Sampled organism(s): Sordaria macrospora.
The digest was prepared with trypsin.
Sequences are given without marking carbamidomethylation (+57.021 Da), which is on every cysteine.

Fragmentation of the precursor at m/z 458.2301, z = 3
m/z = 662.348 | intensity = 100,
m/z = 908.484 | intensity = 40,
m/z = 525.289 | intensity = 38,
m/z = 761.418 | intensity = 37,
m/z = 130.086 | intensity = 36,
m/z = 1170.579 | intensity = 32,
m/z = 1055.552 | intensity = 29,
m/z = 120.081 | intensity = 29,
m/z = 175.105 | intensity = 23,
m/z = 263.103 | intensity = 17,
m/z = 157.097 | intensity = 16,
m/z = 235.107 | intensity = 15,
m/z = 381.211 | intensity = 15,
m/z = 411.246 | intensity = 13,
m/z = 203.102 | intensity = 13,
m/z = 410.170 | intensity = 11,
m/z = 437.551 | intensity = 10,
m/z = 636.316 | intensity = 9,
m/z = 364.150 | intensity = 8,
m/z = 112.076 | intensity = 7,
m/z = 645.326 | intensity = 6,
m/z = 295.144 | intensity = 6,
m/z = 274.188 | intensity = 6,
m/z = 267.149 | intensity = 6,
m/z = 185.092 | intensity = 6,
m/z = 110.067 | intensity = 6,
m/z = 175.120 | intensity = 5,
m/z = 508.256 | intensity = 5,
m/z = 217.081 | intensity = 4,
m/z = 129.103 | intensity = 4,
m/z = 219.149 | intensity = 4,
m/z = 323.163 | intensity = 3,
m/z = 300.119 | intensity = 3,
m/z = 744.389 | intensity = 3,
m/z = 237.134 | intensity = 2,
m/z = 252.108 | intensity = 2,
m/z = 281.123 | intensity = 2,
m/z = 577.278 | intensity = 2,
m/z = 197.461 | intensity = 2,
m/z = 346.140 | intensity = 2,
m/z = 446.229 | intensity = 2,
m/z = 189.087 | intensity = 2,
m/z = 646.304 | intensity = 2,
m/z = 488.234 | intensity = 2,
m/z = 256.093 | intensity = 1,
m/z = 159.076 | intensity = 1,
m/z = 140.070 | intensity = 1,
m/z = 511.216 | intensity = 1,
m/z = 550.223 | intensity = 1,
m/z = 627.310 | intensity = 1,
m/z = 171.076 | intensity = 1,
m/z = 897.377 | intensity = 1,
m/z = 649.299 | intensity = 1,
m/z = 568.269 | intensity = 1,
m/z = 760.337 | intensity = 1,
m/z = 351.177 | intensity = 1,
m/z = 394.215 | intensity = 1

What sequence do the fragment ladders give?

The precursor ion (m/z 458.2301, charge 3+) has a neutral mass of 1371.668 Da.

Beginning at water plus a proton (19.018), read the y ions from the C-terminus:
y1 175.120: +156.102 = R
y2 274.188: +99.068 = V
y3 411.246: +137.058 = H
y4 525.289: +114.043 = N
y5 662.348: +137.059 = H
y6 761.418: +99.070 = V
y7 908.484: +147.066 = F
y8 1055.552: +147.068 = F
y9 1170.579: +115.027 = D
From the end of the y ladder to the whole peptide (MH+): 202.10 = a gap consistent with A + M, or T + T

Result: [202.10]DFFVHNHVR, incomplete where a mass is shown.

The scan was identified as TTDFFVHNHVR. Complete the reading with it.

- TT: calculated 202.095, observed 202.10
Calculated mass 1371.668 Da; observed 1371.668 Da.

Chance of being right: 99%
Peak assignments: 175.120 -> y1, 274.188 -> y2, 411.246 -> y3, 525.289 -> y4, 662.348 -> y5, 761.418 -> y6, 381.211 -> y6^2+, 908.484 -> y7, 1055.552 -> y8, 1170.579 -> y9, 636.316 -> y10^2+, 203.102 -> b2, 645.326 -> y5-NH3, 323.163 -> y5-NH3^2+, 744.389 -> y6-NH3, 446.229 -> y7-NH3^2+, 577.278 -> y9-NH3^2+, 627.310 -> y10-H2O^2+, 185.092 -> b2-H2O, 300.119 -> b3-H2O, 175.105 -> a2, 189.087 -> int. TD-CO, 217.081 -> int. TD, 235.107 -> int. DF-CO, 237.134 -> int. VH, 252.108 -> int. HN, 263.103 -> int. DF, 267.149 -> int. FF-CO, 295.144 -> int. FF, 346.140 -> int. TDF-H2O, 351.177 -> int. VHN, 364.150 -> int. TDF, 394.215 -> int. FFV, 410.170 -> int. DFF, 488.234 -> int. VHNH, 511.216 -> int. TDFF, 120.081 -> imm. F